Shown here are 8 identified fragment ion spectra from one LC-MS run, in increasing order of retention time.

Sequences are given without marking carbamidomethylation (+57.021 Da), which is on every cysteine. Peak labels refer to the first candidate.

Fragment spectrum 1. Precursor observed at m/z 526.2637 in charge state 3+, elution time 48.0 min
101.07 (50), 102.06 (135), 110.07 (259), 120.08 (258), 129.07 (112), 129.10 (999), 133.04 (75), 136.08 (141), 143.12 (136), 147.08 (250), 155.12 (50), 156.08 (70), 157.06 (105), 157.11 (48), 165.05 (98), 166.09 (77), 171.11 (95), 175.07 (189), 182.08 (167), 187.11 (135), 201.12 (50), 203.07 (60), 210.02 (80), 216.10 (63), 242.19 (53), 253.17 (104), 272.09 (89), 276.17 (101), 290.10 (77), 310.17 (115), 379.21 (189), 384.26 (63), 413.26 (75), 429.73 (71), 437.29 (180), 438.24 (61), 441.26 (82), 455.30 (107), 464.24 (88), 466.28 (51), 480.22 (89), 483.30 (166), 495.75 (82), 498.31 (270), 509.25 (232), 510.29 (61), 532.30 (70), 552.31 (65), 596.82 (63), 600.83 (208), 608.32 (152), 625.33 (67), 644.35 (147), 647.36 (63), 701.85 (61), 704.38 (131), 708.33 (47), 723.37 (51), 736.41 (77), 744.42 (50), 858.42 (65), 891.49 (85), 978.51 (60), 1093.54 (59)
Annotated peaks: 120.08 immonium F | 147.08 a2 | 600.83 y10^2+ | 175.07 b2 | 182.08 y1 | 608.32 y5-NH3 | 644.35 y11^2+ | 136.08 immonium Y | 310.17 y2 | 157.06 b2-H2O | 272.09 b3-H2O | 290.10 b3 | 625.33 y5 | 552.31 y9^2+ | 647.36 int PRPQPA | 701.85 y12^2+ | 438.24 int SPPR | 101.07 immonium Q
Leading candidate: SSDSPPRPQPAFKY - 99%
Cleavages seen: 7 of 13 | From protein: Reticulon-4 (RTN4, Q9NQC3) | Observed mass: 1575.769 Da

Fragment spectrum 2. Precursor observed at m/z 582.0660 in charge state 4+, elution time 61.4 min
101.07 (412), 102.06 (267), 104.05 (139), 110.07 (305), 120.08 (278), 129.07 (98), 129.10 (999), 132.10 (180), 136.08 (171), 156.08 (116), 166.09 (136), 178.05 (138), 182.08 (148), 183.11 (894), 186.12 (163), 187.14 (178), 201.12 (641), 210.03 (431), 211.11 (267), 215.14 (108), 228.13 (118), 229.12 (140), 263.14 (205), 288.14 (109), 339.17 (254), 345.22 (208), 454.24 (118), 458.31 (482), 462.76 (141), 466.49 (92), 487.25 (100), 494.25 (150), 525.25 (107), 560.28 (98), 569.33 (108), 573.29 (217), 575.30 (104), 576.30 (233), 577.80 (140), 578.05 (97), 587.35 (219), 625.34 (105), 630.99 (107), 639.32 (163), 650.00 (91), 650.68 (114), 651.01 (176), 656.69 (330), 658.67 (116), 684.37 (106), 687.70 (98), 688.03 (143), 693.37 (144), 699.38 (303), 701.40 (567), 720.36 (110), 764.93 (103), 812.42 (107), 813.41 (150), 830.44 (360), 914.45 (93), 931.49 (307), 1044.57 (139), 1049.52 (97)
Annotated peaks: 201.12 a2 | 701.40 y6 | 458.31 y4 | 101.07 immonium Q | 830.44 y7 | 656.69 y18^3+ | 931.49 y8 | 699.38 y19^3+ | 102.06 a1 | 211.11 b2-H2O | 339.17 b3-H2O | 587.35 y5 | 345.22 y3 | 132.10 y1 | 187.14 int LT-CO | 639.32 b6-H2O | 186.12 int GK | 813.41 y7-NH3 | 693.37 y12^2+ | 229.12 b2 | 1044.57 y9 | 228.13 int VQ | 215.14 int LT | 684.37 y6-NH3 | 914.45 y8-NH3
Leading candidate: EVQGSRPGKNVQLTENEIRGL at M+1 - 98%
Cleavages seen: 11 of 20 | From protein: Serine/threonine-protein phosphatase PP1-alpha catalytic subunit (PPP1CA, P62136) | Observed mass: 2324.235 Da (M+1 peak)

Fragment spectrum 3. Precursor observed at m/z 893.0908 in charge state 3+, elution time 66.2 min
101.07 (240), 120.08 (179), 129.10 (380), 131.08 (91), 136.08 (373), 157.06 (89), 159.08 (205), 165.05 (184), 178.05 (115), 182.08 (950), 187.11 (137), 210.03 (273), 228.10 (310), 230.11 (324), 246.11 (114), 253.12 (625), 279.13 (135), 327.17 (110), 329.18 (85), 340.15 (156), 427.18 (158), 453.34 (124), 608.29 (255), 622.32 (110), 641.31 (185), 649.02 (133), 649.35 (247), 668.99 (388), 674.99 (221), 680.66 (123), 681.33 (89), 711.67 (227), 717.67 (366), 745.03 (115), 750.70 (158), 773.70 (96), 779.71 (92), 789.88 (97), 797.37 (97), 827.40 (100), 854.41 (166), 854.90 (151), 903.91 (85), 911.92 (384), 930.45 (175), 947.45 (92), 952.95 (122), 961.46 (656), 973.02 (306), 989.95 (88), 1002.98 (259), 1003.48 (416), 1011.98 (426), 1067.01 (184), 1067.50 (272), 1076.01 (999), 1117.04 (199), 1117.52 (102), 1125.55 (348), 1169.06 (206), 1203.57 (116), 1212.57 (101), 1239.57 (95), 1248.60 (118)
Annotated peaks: 1076.01 b19^2+ | 182.08 y1 | 961.46 b17^2+ | 253.12 y2 | 1011.98 b18^2+ | 1003.48 b18-NH3^2+ | 911.92 b16^2+ | 129.10 a2 | 136.08 immonium Y | 1125.55 b20^2+ | 230.11 int TQ | 228.10 int SSA-H2O | 1067.50 b19-NH3^2+ | 1002.98 b18-H2O^2+ | 101.07 immonium Q | 1169.06 b21^2+ | 159.08 int AS | 1117.04 b20-NH3^2+ | 1067.01 b19-H2O^2+ | 120.08 immonium F | 930.45 b8 | 427.18 y4 | 340.15 y3 | 187.11 int VS | 952.95 b17-NH3^2+ | 1203.57 b22-H2O^2+ | 246.11 int SSA | 622.32 b11^2+ | 1212.57 b22^2+ | 789.88 b14^2+ | 131.08 int AS-CO | 329.18 int VTQ
Leading candidate: GVQKDRMDKNASTFEDVTQVSSAY at M+1 - 90%
Cleavages seen: 11 of 23 | From protein: Src substrate cortactin (CTTN, Q14247) | Observed mass: 2676.251 Da (M+1 peak)

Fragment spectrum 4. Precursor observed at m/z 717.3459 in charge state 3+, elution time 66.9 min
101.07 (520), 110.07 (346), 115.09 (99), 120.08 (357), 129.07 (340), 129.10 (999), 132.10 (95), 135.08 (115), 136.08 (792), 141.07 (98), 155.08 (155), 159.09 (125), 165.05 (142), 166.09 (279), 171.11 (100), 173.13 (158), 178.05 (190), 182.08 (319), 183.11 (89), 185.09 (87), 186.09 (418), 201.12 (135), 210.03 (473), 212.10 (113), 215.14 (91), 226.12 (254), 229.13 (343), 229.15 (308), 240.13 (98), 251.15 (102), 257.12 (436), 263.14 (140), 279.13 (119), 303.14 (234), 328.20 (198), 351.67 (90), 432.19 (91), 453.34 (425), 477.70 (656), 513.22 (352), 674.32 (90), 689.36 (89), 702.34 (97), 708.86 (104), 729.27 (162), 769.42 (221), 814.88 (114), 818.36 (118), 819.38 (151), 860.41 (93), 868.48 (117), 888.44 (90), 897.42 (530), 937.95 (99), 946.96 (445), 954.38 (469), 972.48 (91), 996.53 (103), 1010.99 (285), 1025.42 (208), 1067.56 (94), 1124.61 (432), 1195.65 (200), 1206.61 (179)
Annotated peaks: 477.70 y7^2+ | 897.42 y15^2+ | 101.07 a2 | 954.38 y7 | 946.96 y16^2+ | 257.12 b4 | 1124.61 b12 | 186.09 b3 | 120.08 immonium F | 513.22 y8^2+ | 110.07 immonium H | 229.13 a4 | 129.07 b2 | 1010.99 y18^2+ | 166.09 y1 | 226.12 int PQ | 303.14 y2 | 1025.42 y8 | 1195.65 b13 | 729.27 y5 | 819.38 y13^2+ | 171.11 int AV | 937.95 y16-H2O^2+ | 860.41 y14-NH3^2+ | 432.19 y3 | 674.32 y18^3+
Leading candidate: GAGAVGVRLVEDAPQCHEHF at M+1 - 99%
Cleavages seen: 11 of 19 | From protein: Carnosine synthase 1 (CARNS1, A5YM72) | Observed mass: 2149.016 Da (M+1 peak)

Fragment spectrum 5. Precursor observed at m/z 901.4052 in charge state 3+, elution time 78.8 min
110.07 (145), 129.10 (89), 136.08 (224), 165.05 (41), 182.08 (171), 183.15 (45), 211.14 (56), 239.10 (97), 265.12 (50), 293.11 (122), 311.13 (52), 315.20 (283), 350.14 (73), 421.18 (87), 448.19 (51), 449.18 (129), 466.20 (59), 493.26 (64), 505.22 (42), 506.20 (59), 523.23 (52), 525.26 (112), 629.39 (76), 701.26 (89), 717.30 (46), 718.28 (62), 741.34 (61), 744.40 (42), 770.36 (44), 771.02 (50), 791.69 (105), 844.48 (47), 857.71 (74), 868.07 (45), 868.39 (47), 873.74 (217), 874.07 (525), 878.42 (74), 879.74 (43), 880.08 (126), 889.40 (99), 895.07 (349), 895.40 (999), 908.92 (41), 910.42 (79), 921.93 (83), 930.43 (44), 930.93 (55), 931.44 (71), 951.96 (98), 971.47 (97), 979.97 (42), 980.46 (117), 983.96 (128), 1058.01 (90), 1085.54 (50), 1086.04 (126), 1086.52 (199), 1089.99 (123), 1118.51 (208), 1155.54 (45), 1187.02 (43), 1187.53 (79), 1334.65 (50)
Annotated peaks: 895.40 parent-NH3^3+ | 895.07 parent-H2O^3+ | 315.20 y5^2+ | 1118.51 y20^2+ | 110.07 immonium H | 449.18 b4-NH3 | 983.96 y17^2+ | 880.08 parent-CH4SO^3+ iso1 | 1089.99 y19^2+ | 525.26 y9^2+ | 791.69 y21^3+ | 951.96 y17-CH4SO^2+ | 421.18 int EHGP | 910.42 y16^2+ | 629.39 y5 | 878.42 y16-CH4SO^2+ | 493.26 y9-CH4SO^2+ | 718.28 b7-NH3 | 466.20 b4 | 506.20 b5-NH3 | 311.13 b3-H2O | 523.23 b5 | 448.19 b4-H2O | 717.30 b7-H2O | 879.74 parent-CH4SO^3+ | 744.40 y6 | 505.22 b5-H2O
Leading candidate: QAEHGPDFPWSVGEDM[Oxidation]SADGRRQL at M+1 - 90%
Cleavages seen: 8 of 23 | From protein: Phosphatidylserine lipase ABHD16A (ABHD16A, O95870) | Observed mass: 2701.194 Da (M+1 peak)

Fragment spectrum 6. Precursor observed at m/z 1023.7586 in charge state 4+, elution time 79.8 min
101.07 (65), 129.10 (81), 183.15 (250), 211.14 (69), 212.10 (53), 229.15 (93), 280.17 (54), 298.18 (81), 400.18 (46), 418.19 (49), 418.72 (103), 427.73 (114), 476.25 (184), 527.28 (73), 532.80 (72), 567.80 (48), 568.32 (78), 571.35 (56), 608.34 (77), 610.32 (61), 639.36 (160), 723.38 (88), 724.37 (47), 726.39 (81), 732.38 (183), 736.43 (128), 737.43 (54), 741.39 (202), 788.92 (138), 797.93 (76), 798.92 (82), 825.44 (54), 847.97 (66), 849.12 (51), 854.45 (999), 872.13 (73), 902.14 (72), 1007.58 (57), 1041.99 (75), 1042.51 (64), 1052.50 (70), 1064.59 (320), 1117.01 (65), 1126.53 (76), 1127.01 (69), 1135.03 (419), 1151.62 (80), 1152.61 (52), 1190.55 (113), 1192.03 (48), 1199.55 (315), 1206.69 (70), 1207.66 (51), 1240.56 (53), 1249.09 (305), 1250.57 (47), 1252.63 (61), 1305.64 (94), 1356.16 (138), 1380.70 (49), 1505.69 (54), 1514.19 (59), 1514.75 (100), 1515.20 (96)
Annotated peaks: 854.45 b8 | 1135.03 y21^2+ | 1064.59 b10 | 1199.55 y22^2+ | 1249.09 y23^2+ | 183.15 int PI-CO | 741.39 b14^2+ | 476.25 b9^2+ | 732.38 b14-H2O^2+ | 639.36 b6 | 1356.16 y25^2+ | 788.92 b15-H2O^2+ | 736.43 y6 | 427.73 b8^2+ | 1190.55 y22-H2O^2+ | 418.72 b8-H2O^2+ | 1305.64 y24^2+ | 798.92 y15^2+ | 298.18 int PIS | 726.39 b7 | 1151.62 b11 | 568.32 b5 | 608.34 y5 | 797.93 b15^2+ | 1126.53 y21-NH3^2+ | 1041.99 y19^2+ | 527.28 int PISTQ | 532.80 b10^2+ | 1206.69 y11 | 211.14 int PI | 101.07 immonium Q | 1007.58 y9 | 280.17 int PIS-H2O | 212.10 b2 | 1240.56 y23-NH3^2+ | 1380.70 b13 | 418.19 int STQT | 567.80 b11-NH3^2+
Leading candidate: NPRTVASQPISTQTLVEGENDEQSSTDQASAIKTKNVF at M+1 - 99%
Cleavages seen: 19 of 37 | From protein: E3 ubiquitin-protein ligase UBR4 (UBR4, Q5T4S7) | Observed mass: 4091.005 Da (M+1 peak)

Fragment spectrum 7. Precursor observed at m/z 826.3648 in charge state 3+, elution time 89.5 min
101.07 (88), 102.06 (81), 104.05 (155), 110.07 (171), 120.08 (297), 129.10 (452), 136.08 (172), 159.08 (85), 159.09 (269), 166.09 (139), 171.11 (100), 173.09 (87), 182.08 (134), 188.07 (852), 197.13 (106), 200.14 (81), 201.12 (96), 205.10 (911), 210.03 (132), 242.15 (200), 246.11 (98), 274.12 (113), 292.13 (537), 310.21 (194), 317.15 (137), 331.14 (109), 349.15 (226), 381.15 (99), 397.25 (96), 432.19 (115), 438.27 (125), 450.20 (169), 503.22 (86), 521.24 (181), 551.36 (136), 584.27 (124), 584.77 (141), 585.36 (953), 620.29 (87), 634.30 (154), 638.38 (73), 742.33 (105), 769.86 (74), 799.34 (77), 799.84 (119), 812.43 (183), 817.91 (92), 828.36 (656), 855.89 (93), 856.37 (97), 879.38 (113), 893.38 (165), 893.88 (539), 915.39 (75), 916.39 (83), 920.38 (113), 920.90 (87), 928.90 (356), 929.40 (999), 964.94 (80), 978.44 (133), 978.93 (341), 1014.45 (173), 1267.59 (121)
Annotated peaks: 929.40 b18^2+ | 205.10 y1 | 828.36 b16^2+ | 893.88 b17^2+ | 292.13 y2 | 978.93 b19^2+ | 159.09 immonium W | 349.15 y3 | 242.15 int AVA | 521.24 y5 | 1014.45 b20^2+ | 110.07 immonium H | 450.20 y4 | 104.05 immonium M | 634.30 b12^2+ | 584.77 b11^2+ | 317.15 int ATGS | 1267.59 b12 | 799.84 b15^2+ | 432.19 y4-H2O | 274.12 y2-H2O | 920.38 b18-H2O^2+ | 331.14 y3-H2O | 742.33 b14^2+ | 171.11 int LG | 381.15 b4 | 246.11 int TGS | 201.12 int VT | 101.07 a2 | 173.09 int AT | 920.90 b18-NH3^2+ | 503.22 y5-H2O | 159.08 int TG
Leading candidate: AGHDN[Deamidated]RVSCLGVTDDGMAVATGSW - 85%
Cleavages seen: 13 of 23 | Observed mass: 2476.073 Da

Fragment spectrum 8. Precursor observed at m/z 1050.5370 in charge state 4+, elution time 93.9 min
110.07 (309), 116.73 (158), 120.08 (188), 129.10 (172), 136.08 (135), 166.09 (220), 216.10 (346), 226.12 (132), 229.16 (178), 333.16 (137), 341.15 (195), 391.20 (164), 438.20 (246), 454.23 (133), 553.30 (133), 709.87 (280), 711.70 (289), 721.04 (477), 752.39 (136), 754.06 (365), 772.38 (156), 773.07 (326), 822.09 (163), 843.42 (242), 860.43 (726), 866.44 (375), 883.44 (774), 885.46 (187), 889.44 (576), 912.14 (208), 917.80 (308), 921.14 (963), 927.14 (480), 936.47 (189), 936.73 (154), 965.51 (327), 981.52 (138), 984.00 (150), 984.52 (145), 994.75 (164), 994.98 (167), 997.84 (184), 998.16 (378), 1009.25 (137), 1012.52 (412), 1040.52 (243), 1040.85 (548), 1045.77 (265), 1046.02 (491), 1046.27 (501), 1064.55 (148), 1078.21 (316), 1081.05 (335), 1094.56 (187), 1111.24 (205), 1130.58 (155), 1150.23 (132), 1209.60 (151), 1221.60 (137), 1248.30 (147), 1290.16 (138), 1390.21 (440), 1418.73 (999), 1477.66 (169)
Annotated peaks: 1418.73 y13 | 883.44 b17-NH3^2+ | 860.43 b25^3+ | 889.44 b26^3+ | 1040.85 b30^3+ iso1 | 1046.27 parent-NH3^4+ iso2 | 1046.02 parent-NH3^4+ iso1 | 927.14 b27^3+ | 721.04 b21^3+ | 1390.21 b27^2+ | 1012.52 b20^2+ | 866.44 y8 | 754.06 b22^3+ | 216.10 int SQ | 1081.05 b21^2+ | 965.51 y9 | 773.07 b23^3+ | 1078.21 b31^3+ | 110.07 immonium H | 709.87 y13^2+ | 1045.77 parent-NH3^4+ | 438.20 y4 | 1040.52 b30^3+ | 843.42 b16^2+ | 166.09 y1 | 1111.24 b32^3+ | 341.15 b4-H2O | 120.08 immonium F | 1094.56 b11-H2O | 997.84 b29^3+ | 822.09 b24^3+ | 1130.58 b22^2+ | 1290.16 b25^2+ | 333.16 y3-H2O | 752.39 y7 | 553.30 int PDQLV | 454.23 b5-H2O | 226.12 b3-H2O
Leading candidate: AATDIARQVGEGCRTVPLAGHVGFDSLPDQLVNKSVSQGF at M+2 - 90%
Cleavages seen: 16 of 39 | From protein: Septin-6 (SEPTIN6, Q14141) | Observed mass: 4198.119 Da (M+2 peak)

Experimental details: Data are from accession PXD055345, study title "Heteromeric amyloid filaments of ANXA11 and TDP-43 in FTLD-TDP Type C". In terms of species, the sample is from Homo sapiens. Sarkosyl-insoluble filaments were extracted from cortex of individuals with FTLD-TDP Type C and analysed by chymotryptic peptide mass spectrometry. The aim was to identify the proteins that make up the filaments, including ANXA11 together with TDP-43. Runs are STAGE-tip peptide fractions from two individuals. Recorded for this sample: material: prefrontal cortex, sarkosyl-insoluble filament extract; clinical group: FTLD-TDP type C; extract: sarkosyl-insoluble, chymotrypsin digest; fraction: 3. The protease used was chymotrypsin. Fragmentation was carried out by HCD, with Q Exactive Plus as the instrument.